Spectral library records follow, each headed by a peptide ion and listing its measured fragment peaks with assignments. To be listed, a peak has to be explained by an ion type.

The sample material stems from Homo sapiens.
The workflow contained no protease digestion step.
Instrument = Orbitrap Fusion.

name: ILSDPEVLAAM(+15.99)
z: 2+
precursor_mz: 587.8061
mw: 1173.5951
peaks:
- '86.096' '40' L/I immonium
- '102.055' '3' E immonium
- '157.133' '3' internal LA-CO
- '166.053' '87' y1
- '173.092' '13' y2-CH4SO
- '173.129' '10' internal LS-CO
- '185.128' '3' internal LA
- '185.165' '3' internal VL-CO
- '199.108' '6' internal PE-CO
- '199.181' '36' a2
- '201.123' '5' internal LS
- '213.087' '2' internal DP
- '213.160' '3' internal VL
- '227.103' '36' internal PE
- '227.176' '23' b2
- '229.119' '2' internal EV
- '237.090' '65' y2
- '244.130' '5' y3-CH4SO
- '282.111' '2' internal SDP-H2O
- '298.141' '3' internal LSD-H2O
- '300.119' '2' internal SDP
- '308.128' '43' y3
- '314.208' '2' b3
- '316.151' '3' internal LSD
- '326.172' '34' internal PEV
- '342.130' '5' internal DPE
- '342.202' '2' internal EVL
- '411.225' '4' b4-H2O
- '413.203' '3' internal LSDP
- '421.212' '69' y4
- '429.162' '7' internal SDPE
- '429.235' '15' b4
- '439.255' '12' internal PEVL
- '441.199' '3' internal DPEV
- '510.294' '7' internal PEVLA
- '520.281' '8' y5
- '526.287' '2' b5
- '581.331' '4' internal PEVLAA
- '655.330' '13' b6
- '736.387' '12' b7-H2O
- '746.376' '22' y7
- '754.397' '100' b7
- '849.472' '4' b8-H2O
- '867.482' '60' b8
- '884.435' '3' y9-CH4SO
- '920.512' '7' b9-H2O
- '938.520' '54' b9
- '948.434' '24' y9
- '991.548' '5' b10-H2O
- '1009.555' '50' b10
- '1174.608' '72' precursor
Confidence: very high, 99%

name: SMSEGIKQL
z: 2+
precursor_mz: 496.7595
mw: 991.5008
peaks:
- '84.044' '3' E-H2O immonium
- '84.081' '8' K-NH3 immonium
- '86.096' '15' L/I immonium
- '101.071' '3' Q immonium
- '102.055' '1' E immonium
- '104.053' '3' M immonium
- '132.102' '5' y1
- '191.085' '27' a2
- '219.080' '13' b2
- '242.150' '5' y2-H2O
- '243.134' '3' y2-NH3
- '260.161' '3' y2
- '274.104' '8' internal SEG
- '288.102' '2' b3-H2O
- '306.112' '3' b3
- '370.245' '1' y3-H2O
- '387.188' '3' internal SEGI
- '388.256' '11' y3
- '417.145' '1' b4-H2O
- '427.268' '2' internal GIKQ
- '474.166' '2' b5-H2O
- '488.249' '3' precursor-NH3^2
- '501.343' '1' y4
- '541.337' '1' y5-NH3
- '558.362' '9' y5
- '587.250' '2' b6-H2O
- '605.262' '4' b6
- '687.403' '4' y6
- '733.357' '3' b7
- '756.427' '1' y7-H2O
- '757.409' '6' y7-NH3
- '774.436' '44' y7
- '861.414' '19' b8
- '992.509' '100' precursor
Confidence: very high, 99%